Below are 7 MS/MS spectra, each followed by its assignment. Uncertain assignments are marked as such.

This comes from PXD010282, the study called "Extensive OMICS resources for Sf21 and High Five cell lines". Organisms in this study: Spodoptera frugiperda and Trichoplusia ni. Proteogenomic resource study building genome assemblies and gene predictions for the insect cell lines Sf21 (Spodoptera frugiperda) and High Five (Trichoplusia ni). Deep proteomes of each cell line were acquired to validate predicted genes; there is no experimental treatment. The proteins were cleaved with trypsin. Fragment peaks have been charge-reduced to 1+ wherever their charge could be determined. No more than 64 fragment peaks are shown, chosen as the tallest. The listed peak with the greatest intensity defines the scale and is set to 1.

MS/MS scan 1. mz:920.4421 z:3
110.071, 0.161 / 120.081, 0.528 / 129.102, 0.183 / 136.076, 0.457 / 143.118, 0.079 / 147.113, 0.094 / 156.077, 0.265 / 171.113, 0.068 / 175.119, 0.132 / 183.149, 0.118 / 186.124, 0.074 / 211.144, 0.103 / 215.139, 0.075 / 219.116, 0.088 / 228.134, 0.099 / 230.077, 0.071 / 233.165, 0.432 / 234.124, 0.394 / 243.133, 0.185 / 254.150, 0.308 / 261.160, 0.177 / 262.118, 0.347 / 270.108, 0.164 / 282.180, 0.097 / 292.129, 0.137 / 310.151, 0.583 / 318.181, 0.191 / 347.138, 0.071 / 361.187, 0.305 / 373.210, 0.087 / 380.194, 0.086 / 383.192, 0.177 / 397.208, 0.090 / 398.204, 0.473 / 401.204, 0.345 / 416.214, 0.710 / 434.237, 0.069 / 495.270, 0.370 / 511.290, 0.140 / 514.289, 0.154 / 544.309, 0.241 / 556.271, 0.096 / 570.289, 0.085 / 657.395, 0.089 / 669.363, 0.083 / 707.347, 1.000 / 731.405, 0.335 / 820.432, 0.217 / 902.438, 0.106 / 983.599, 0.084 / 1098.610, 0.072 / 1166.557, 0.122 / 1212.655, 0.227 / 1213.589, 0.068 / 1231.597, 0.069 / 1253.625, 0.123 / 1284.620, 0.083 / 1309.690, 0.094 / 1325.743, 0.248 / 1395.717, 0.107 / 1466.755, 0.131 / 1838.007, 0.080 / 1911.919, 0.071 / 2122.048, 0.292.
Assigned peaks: {"y_7": 707.347, "y_3": 310.151, "imm(F)": 120.081, "internal PDGK": 398.204, "imm(Y)": 136.076, "a_2": 233.165, "y_5": 495.270, "internal IDTA": 401.204, "y_1": 156.077, "y_8": 820.432, "b_3": 318.181, "b_2": 261.160, "internal LPDG": 383.192, "internal PDG": 270.108, "imm(H)": 110.071, "y_11": 1166.557, "b_8": 902.438, "b_12-H2O": 1284.620, "internal SC[+57.0215]V": 347.138, "b_11": 1231.597, "b_11-H2O": 1213.589}
Leading candidate: FIGINDNQIDTAYQSC[+57.0215]VLPDGKPGH (prob. 90%)

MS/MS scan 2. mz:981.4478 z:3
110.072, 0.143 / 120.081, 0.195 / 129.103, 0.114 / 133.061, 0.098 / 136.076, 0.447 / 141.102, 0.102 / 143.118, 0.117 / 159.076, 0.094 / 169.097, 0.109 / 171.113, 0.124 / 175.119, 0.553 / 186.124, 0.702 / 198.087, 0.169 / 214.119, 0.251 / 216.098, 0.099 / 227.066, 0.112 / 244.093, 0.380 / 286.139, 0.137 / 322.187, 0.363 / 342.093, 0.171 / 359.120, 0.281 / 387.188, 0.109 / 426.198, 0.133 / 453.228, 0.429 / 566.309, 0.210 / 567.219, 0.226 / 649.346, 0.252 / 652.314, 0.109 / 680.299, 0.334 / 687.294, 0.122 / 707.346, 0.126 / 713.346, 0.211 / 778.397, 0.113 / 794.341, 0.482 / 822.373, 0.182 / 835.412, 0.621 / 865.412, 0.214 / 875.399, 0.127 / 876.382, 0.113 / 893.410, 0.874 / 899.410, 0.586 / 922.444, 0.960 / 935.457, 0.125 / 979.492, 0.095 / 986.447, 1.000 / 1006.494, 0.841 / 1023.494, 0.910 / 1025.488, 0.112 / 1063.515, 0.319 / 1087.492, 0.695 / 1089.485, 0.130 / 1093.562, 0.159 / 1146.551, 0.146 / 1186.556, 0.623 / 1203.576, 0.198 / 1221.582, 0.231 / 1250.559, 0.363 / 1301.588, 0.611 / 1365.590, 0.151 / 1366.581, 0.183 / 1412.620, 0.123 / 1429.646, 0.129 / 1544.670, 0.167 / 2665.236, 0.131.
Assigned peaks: {"y_8": 986.447, "y_8-CH4SO": 922.444, "y_9-CH4SO": 1023.494, "b_9": 893.410, "b_10": 1006.494, "internal NV-CO": 186.124, "y_9": 1087.492, "y_10-CH4SO": 1186.556, "y_7-CH4SO": 835.412, "y_11-CH4SO": 1301.588, "y_7": 899.410, "y_1": 175.119, "b_8": 794.341, "imm(Y)": 136.076, "y_3": 453.228, "b_3": 244.093, "y_2": 322.187, "y_10": 1250.559, "b_7": 680.299, "b_11": 1063.515, "internal DQD": 359.120, "y_5-CH4SO": 649.346, "internal NV": 214.119, "b_13": 1221.582, "b_6": 567.219, "a_9": 865.412, "y_5": 713.346, "y_4": 566.309, "b_13-H2O": 1203.576, "imm(F)": 120.081, "y_11 M+1": 1366.581, "y_13-CH4SO": 1544.670, "y_11": 1365.590, "b_12-H2O": 1146.551, "imm(H)": 110.072, "internal GLD": 286.139, "y_12-CH4SO": 1429.646, "b_9-H2O": 875.399, "internal LG": 171.113, "internal LG-CO": 143.118, "b_9-NH3": 876.382, "b_3-NH3": 227.066, "internal TGLD": 387.188, "a_3": 216.098, "a_2": 159.076}
Leading candidate: AN[+0.9840]GEGHLNVLGTGLDQDYTSGEM[+15.9949]IMFR (prob. 90%)

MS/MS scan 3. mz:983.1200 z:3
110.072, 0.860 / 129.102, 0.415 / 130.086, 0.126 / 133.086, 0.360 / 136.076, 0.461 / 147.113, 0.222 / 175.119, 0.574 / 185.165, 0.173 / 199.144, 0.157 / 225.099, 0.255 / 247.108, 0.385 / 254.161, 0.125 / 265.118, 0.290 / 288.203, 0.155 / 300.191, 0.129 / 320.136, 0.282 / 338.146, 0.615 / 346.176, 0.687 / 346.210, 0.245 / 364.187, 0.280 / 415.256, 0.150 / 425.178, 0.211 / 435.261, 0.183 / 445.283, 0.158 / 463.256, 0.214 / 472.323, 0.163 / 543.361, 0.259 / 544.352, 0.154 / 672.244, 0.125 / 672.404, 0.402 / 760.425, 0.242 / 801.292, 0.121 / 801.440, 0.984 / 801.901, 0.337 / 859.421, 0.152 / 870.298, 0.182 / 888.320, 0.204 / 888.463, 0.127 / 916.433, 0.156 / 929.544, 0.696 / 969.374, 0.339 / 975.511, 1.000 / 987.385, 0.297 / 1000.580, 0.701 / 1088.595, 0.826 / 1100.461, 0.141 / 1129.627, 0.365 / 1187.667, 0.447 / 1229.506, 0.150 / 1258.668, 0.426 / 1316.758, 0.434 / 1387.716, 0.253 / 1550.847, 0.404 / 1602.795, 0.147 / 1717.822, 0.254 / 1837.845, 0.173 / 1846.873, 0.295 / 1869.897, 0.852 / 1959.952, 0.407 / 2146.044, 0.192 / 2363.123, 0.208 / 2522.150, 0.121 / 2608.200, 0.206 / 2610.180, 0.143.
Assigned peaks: {"y_7": 801.440, "imm(H)": 110.072, "y_9": 1000.580, "y_8": 929.544, "b_3": 338.146, "y_1": 175.119, "y_11": 1258.668, "y_18": 1959.952, "y_6": 672.404, "y_10": 1129.627, "b_9-H2O": 969.374, "y_15++": 801.901, "b_9": 987.385, "y_17": 1846.873, "b_3-H2O": 320.136, "y_5": 543.361, "internal HS": 225.099, "y_16": 1717.822, "y_12": 1387.716, "b_4": 425.178, "b_8": 888.320, "y_20": 2146.044, "b_8-H2O": 870.298, "y_4": 472.323, "y_2": 288.203, "y_16++": 859.421, "b_11": 1229.506, "y_15": 1602.795, "b_10": 1100.461, "internal SVL": 300.191, "b_6": 672.244, "b_7": 801.292, "y_23": 2522.150}
Leading candidate: AEHSC[+57.0215]SESVLEDGGTEEEAKEEAAIIR isolated at M+1 (prob. 90%)

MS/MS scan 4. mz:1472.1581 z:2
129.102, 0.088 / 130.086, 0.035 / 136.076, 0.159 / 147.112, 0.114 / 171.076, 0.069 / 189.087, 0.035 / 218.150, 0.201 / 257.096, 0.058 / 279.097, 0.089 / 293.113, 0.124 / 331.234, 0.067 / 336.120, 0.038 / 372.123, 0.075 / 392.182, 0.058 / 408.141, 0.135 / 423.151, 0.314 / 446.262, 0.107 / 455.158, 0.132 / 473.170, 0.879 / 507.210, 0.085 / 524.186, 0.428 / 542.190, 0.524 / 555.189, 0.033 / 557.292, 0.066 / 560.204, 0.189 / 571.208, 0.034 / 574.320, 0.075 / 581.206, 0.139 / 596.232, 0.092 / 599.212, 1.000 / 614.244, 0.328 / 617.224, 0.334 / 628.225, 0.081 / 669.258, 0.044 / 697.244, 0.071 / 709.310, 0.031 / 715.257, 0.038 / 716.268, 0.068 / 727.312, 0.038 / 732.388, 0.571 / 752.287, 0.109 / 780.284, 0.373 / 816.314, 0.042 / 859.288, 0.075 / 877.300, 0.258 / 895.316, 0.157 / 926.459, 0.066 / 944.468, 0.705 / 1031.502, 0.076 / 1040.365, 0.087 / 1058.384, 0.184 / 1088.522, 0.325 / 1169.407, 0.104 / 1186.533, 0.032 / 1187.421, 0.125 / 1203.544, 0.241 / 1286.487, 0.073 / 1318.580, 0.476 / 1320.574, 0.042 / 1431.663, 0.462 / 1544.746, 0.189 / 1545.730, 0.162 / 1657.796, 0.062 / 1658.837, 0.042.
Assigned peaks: {"b_6-H2O": 599.212, "b_4": 473.170, "y_9": 944.468, "y_7": 732.388, "b_5-H2O": 542.190, "y_13": 1318.580, "y_14": 1431.663, "b_7": 780.284, "b_6": 617.224, "internal PDGTQD": 614.244, "y_11": 1088.522, "internal SGYD": 423.151, "b_8-H2O": 877.300, "y_12": 1203.544, "y_2": 218.150, "b_5": 560.204, "y_15": 1544.746, "b_9": 1058.384, "imm(Y)": 136.076, "b_8": 895.316, "internal DYE": 408.141, "b_4-H2O": 455.158, "b_10": 1187.421, "internal YE": 293.113, "y_1": 147.112, "a_7": 752.287, "y_4": 446.262, "b_10-H2O": 1169.407, "internal YD": 279.097, "y_1-H2O": 129.102, "b_9-H2O": 1040.365, "internal DYEV": 507.210, "y_10": 1031.502, "y_5": 574.320, "b_3": 372.123, "b_11": 1286.487, "internal TS-H2O": 171.076, "y_3": 331.234, "y_9-H2O": 926.459, "y_5-NH3": 557.292, "internal YEV": 392.182, "b_2": 257.096, "internal GYD": 336.120, "internal TS": 189.087, "y_1-NH3": 130.086, "internal YDYE": 571.208, "y_12-NH3": 1186.533}
Leading candidate: C[+39.9949]LDTSGYDYEVIIIDDGSPDGTQDIAK (prob. 75%)

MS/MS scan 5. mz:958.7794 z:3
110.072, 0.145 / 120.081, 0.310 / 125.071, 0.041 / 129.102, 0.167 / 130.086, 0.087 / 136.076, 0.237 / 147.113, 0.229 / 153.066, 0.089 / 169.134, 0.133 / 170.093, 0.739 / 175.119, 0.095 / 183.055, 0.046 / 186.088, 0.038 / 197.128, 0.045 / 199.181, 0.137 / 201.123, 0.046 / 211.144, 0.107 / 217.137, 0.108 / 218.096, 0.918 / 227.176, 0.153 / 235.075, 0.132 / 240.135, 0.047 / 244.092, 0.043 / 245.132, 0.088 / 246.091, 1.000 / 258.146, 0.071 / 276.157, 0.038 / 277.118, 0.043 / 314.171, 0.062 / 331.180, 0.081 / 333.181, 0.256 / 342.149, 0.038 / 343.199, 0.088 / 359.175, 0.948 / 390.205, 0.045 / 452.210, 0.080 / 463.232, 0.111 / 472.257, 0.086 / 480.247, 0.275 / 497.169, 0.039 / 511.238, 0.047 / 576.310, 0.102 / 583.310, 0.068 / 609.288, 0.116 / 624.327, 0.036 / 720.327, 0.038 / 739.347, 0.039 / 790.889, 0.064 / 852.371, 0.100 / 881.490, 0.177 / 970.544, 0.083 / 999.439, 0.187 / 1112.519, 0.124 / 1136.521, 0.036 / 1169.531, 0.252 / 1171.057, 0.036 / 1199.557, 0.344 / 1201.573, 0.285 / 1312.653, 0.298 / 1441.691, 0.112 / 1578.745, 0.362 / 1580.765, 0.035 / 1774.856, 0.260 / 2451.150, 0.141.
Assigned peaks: {"b_2": 246.091, "b_3": 359.175, "a_2": 218.096, "y_13": 1578.745, "y_10": 1199.557, "imm(F)": 120.081, "y_11": 1312.653, "y_4": 480.247, "y_15": 1774.856, "y_3": 333.181, "y_1": 147.113, "y_8": 999.439, "y_1-H2O": 129.102, "internal IL": 227.176, "imm(H)": 110.072, "y_21-CH4SO": 2451.150, "internal IL-CO": 199.181, "internal PV-CO": 169.134, "internal M[+15.9949]S": 235.075, "y_9": 1112.519, "y_5": 609.288, "y_12": 1441.691, "internal PVHE": 463.232, "internal MI-CO": 217.137, "internal PVHEI": 576.310, "y_7": 852.371, "internal MI": 245.132, "y_1-NH3": 130.086, "b_4": 472.257, "a_3": 331.180, "y_2-H2O": 258.146, "internal IS": 201.123, "internal PV": 197.128, "internal EF": 277.118, "internal NE": 244.092, "y_2": 276.157, "y_6-H2O": 720.327, "b_3-NH3": 342.149}
Leading candidate: NMILM[+15.9949]SMFDPVHEISLFNEEFGEK isolated at M+1 (prob. 50%); NMILMSM[+15.9949]FDPVHEISLFNEEFGEK isolated at M+1 (prob. 45%)

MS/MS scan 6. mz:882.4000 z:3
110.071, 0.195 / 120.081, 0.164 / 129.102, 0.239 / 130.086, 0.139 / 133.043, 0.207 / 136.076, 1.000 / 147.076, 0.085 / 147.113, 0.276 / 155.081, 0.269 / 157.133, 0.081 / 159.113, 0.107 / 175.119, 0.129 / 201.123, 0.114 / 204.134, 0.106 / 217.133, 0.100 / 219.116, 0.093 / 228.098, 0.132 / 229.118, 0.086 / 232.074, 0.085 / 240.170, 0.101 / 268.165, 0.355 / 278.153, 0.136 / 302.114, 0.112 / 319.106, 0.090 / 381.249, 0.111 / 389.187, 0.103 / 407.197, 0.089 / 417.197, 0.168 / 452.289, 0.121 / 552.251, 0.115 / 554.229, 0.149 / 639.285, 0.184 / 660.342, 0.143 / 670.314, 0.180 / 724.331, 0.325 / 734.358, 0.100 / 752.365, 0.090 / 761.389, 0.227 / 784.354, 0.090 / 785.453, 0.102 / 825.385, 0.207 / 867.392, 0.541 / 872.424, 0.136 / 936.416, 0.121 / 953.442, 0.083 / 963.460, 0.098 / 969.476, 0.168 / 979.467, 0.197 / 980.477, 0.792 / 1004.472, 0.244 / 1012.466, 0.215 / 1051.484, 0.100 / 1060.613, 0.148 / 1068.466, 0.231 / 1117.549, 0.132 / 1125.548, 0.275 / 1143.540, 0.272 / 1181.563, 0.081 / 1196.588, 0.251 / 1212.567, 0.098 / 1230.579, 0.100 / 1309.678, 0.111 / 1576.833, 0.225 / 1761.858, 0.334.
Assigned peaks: {"imm(Y)": 136.076, "b_10": 980.477, "b_9": 867.392, "y_6": 724.331, "y_1": 147.113, "b_11": 1143.540, "y_9-CH4SO": 1004.472, "y_1-H2O": 129.102, "y_9": 1068.466, "y_7-CH4SO": 761.389, "y_7": 825.385, "imm(C(cam))": 133.043, "imm(H)": 110.071, "b_7": 639.285, "y_4": 554.229, "y_1-NH3": 130.086, "y_2": 278.153, "y_10-CH4SO": 1117.549, "y_8-NH3": 936.416, "b_6": 552.251, "internal SI": 201.123, "y_3-H2O": 389.187, "b_12": 1230.579, "b_8-H2O": 734.358, "b_12-H2O": 1212.567, "b_10-NH3": 963.460, "internal SC[+57.0215]A": 319.106, "b_8": 752.365, "y_3": 407.197, "internal ID": 229.118, "internal C[+57.0215]A": 232.074, "y_8": 953.442, "y_10": 1181.563}
Leading candidate: AATNGHSIDIYSC[+57.0215]ALDQTGLM[+15.9949]EMK isolated at M+3 (prob. 90%)

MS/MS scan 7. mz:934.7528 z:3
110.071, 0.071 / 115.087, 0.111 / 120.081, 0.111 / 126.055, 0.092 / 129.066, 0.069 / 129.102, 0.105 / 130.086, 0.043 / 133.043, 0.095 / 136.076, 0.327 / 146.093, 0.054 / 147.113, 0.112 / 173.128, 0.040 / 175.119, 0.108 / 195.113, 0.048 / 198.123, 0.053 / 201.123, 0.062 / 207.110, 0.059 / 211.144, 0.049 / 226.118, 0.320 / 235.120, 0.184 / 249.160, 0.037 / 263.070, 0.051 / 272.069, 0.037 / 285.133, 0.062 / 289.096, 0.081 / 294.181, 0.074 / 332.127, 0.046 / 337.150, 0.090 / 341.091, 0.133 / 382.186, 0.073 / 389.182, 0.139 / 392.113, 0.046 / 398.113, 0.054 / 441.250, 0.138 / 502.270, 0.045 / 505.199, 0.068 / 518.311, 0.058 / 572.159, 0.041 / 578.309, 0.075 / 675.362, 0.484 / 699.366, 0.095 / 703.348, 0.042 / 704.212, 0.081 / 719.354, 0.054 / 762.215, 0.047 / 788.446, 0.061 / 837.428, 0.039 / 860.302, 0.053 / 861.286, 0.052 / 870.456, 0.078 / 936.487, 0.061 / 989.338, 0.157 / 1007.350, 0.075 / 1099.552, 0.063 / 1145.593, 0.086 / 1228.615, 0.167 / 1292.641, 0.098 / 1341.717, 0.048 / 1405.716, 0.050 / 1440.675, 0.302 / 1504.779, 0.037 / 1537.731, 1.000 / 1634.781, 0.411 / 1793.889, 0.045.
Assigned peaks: {"y_5": 675.362, "imm(Y)": 136.076, "b_9-H2O": 989.338, "internal PQY": 389.182, "y_3": 441.250, "y_1": 147.113, "imm(F)": 120.081, "y_1-H2O": 129.102, "y_10": 1292.641, "imm(C(cam))": 133.043, "y_9": 1145.593, "b_2": 289.096, "b_6-H2O": 704.212, "b_9": 1007.350, "y_4": 578.309, "y_2": 294.181, "internal PHF": 382.186, "imm(H)": 110.071, "internal IM[+15.9949]DE": 505.199, "y_6": 788.446, "b_8-H2O": 860.302, "b_8-NH3": 861.286, "y_11": 1405.716, "y_11-CH4SO": 1341.717, "b_7-NH3": 762.215, "internal M[+15.9949]DE": 392.113, "y_14": 1793.889, "y_1-NH3": 130.086, "b_2-NH3": 272.069, "y_12-CH4SO": 1504.779}
Leading candidate: QC[+57.0215]C[+57.0215]GTDGVEPQYIM[+15.9949]DEILPHFFK isolated at M+2 (prob. 99%)